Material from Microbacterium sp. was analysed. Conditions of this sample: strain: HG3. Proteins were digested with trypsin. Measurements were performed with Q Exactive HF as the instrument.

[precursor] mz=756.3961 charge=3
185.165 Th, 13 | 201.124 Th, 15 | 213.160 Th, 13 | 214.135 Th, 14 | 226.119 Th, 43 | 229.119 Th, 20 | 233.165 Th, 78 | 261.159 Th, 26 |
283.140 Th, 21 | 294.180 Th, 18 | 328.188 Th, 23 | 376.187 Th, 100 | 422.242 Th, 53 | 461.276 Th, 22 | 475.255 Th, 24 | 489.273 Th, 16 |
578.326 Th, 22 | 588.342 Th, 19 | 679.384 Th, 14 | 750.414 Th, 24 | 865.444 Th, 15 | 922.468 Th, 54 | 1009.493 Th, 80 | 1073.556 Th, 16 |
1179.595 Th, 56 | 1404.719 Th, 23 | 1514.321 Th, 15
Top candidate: LFDIVFQPQGLSGDATGVGAFK
How sure: 99%
Close rivals: none
Modifications: none
Calculated monoisotopic mass: 2266.1634 Da
Share of listed intensity explained: 95%
Source protein: Dihydrodipicolinate synthase family protein (MLI01_02780, A0A4Y4B659)
Location: 250-271
Peak annotations:
* 376.187 = b3
* 1009.493 = y11
* 233.165 = a2
* 1179.595 = y13
* 922.468 = y10
* 422.242 = y4
* 226.119 = internal-QP
* 261.159 = b2
* 475.255 = internal-FDIV
* 750.414 = y8
* 1404.719 = y15
* 328.188 = internal-DIV
* 461.276 = a4
* 578.326 = y6
* 283.140 = internal-PQG
* 229.119 = internal-DI
* 588.342 = b5
* 294.180 = y2
* 489.273 = b4
* 865.444 = y9
* 201.124 = internal-LS
* 679.384 = y7
* 185.165 = internal-IV-28
* 213.160 = internal-IV